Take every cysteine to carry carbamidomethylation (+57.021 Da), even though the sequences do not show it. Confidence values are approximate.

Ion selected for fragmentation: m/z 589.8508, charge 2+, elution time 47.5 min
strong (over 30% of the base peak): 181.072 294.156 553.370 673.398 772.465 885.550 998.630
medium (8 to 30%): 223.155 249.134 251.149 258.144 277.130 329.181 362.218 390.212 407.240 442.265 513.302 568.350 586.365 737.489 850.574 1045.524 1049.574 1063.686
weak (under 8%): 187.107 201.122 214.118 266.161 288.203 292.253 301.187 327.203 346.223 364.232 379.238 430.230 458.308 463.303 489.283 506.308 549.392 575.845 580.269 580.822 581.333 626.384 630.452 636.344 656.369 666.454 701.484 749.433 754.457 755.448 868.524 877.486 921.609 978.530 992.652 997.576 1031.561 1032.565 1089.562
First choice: [+43.0058]-HILVSQGLIR
Estimated confidence: high
Formula: C52H91N17O14; Intensity explained: 51%; Order not shown by the fragments: G7-L8, I9-R10
Annotation:
181.072 b1+
187.107 internal VS
266.161 a2+
288.203 y2+
294.156 b2+
407.240 b3+
458.308 y4+
506.308 b4+
581.333 parent-NH3++
586.365 y5+
656.369 y6-NH3+
673.398 y6+
754.457 y7-H2O+
772.465 y7+
868.524 y8-NH3+
885.550 y8+
998.630 y9+

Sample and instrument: The sample was obtained from Homo sapiens. Sample details: strain: BT-474; material: cultured breast cancer cells; extract: full proteome, hydrophilic strong anion exchange fractionation; fraction: 1. Peptides were produced with trypsin as the protease. Acquired with HCD fragmentation.